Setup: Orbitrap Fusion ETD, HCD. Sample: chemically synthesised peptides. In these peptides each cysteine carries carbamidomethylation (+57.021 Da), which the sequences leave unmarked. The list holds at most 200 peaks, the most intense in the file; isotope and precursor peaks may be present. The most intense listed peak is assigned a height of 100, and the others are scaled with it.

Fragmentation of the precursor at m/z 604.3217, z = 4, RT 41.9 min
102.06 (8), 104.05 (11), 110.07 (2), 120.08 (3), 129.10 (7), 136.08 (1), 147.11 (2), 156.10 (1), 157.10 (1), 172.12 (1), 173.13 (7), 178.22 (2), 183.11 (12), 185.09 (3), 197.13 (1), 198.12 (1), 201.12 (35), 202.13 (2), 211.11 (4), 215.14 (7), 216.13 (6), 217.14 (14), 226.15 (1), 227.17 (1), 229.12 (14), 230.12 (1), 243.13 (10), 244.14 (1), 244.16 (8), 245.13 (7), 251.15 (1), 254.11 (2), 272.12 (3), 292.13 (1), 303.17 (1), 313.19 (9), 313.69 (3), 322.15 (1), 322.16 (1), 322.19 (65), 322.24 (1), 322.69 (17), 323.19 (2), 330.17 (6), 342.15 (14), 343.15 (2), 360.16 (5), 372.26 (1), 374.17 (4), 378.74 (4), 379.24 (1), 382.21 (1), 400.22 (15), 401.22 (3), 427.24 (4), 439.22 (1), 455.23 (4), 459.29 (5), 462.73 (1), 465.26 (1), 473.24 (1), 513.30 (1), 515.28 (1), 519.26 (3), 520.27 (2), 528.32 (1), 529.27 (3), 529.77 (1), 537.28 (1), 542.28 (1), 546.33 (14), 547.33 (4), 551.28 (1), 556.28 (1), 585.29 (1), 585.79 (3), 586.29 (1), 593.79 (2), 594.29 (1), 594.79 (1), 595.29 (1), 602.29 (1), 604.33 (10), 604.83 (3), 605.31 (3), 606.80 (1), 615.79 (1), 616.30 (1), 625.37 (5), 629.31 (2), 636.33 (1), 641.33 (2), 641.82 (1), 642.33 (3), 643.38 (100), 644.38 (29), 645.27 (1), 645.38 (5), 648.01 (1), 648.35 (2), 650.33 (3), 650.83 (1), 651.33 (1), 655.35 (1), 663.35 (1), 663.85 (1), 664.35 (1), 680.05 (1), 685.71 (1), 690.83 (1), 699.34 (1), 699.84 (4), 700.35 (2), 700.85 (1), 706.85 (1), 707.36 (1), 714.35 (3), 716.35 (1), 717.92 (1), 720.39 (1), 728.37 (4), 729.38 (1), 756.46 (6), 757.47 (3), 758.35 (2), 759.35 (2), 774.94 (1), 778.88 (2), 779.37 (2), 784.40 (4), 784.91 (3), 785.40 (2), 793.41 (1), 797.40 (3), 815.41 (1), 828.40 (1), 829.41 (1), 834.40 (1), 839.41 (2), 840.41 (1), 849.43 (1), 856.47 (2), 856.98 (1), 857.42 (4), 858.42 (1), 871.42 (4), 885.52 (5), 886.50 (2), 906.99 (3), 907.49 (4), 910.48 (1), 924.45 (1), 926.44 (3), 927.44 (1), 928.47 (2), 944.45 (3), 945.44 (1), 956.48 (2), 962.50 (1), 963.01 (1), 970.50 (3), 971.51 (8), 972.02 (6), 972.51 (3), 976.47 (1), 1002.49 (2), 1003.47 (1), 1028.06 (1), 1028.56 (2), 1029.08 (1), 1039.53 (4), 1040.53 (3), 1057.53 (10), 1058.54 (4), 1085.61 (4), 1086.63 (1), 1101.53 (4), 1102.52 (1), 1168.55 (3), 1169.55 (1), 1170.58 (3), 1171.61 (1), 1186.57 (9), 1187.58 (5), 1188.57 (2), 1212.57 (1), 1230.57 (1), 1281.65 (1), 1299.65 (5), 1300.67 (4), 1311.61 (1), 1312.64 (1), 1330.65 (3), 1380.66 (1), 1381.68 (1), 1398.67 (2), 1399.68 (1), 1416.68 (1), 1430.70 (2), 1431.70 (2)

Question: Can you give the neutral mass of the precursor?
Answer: Computed: 2413.258 Da. Method: (m/z − 1.00728) × 4.

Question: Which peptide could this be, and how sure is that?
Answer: EVMLETYNHLVSLEIPSSKPK (99%)

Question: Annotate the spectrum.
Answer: a1 = 102.06 | imm M = 104.05 | imm H = 110.07 | y1-H2O = 129.10 | imm Y = 136.08 | y1 = 147.11 | internal-PS-CO = 157.10 | internal-PS = 185.09 | internal-SK-H2O = 198.12 | a2 = 201.12 | a2 isotope = 202.13 | b2-H2O = 211.11 | internal-LE-CO = 215.14 | internal-SK = 216.13 | internal-ML-CO = 217.14 | y2-H2O = 226.15 | b2 = 229.12 | b2 isotope = 230.12 | internal-LE = 243.13 | internal-LE isotope = 244.14 | y2 = 244.16 | internal-ML = 245.13 | internal-HL = 251.15 | internal-PSS-H2O = 254.11 | internal-PSS = 272.12 | internal-SSK = 303.17 | y6-H2O²⁺ = 313.19 | y6-H2O²⁺ isotope = 313.69 | y6²⁺ = 322.19 | y6²⁺ isotope = 322.69 | y6²⁺ 2nd isotope = 323.19 | internal-SLE = 330.17 | b3-H2O = 342.15 | b3-H2O isotope = 343.15 | b3 = 360.16 | y3 = 372.26 | internal-MLE = 374.17 | y7²⁺ = 378.74 | y7²⁺ isotope = 379.24 | internal-PSSK = 400.22 | internal-PSSK isotope = 401.22 | b4-H2O = 455.23 | y4 = 459.29 | b4 = 473.24 | y5-H2O = 528.32 | y5 = 546.33 | y5 isotope = 547.33 | b5 = 602.29 | p⁴⁺ = 604.33 | b10²⁺ = 615.79 | b10²⁺ isotope = 616.30 | y6-H2O = 625.37 | y6 = 643.38 | y6 isotope = 644.38 | y6 2nd isotope = 645.38 | y17³⁺ = 648.01 | y18³⁺ = 685.71 | b12-H2O²⁺ = 699.84 | b12-H2O²⁺ isotope = 700.35 | b12-H2O²⁺ 2nd isotope = 700.85 | y13²⁺ = 717.92 | y7 = 756.46 | y7 isotope = 757.47 | y14²⁺ = 774.94 | y15²⁺ = 856.47 | y15²⁺ isotope = 856.98 | y8 = 885.52 | y16²⁺ = 906.99 | y16²⁺ isotope = 907.49 | y17-H2O²⁺ = 962.50 | y17-H2O²⁺ isotope = 963.01 | y17²⁺ = 971.51 | y17²⁺ isotope = 972.02 | y17²⁺ 2nd isotope = 972.51 | y18²⁺ = 1028.06 | y18²⁺ isotope = 1028.56 | y10 = 1085.61 | y10 isotope = 1086.63 | b10-H2O = 1212.57 | b10 = 1230.57 | b11-H2O = 1311.61 | b11-NH3 = 1312.64 | b12-H2O = 1398.67 | b12-H2O isotope = 1399.68 | b12 = 1416.68

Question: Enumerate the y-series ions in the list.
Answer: y1, y2, y3, y4, y5, y6, y7, y8, y10, y13, y14, y15, y16, y17 and y18.

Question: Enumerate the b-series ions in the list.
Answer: b2, b3, b4, b5, b10 and b12.

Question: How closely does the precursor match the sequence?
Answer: The mass error is +0.6 ppm, as the calculated m/z is 604.3214.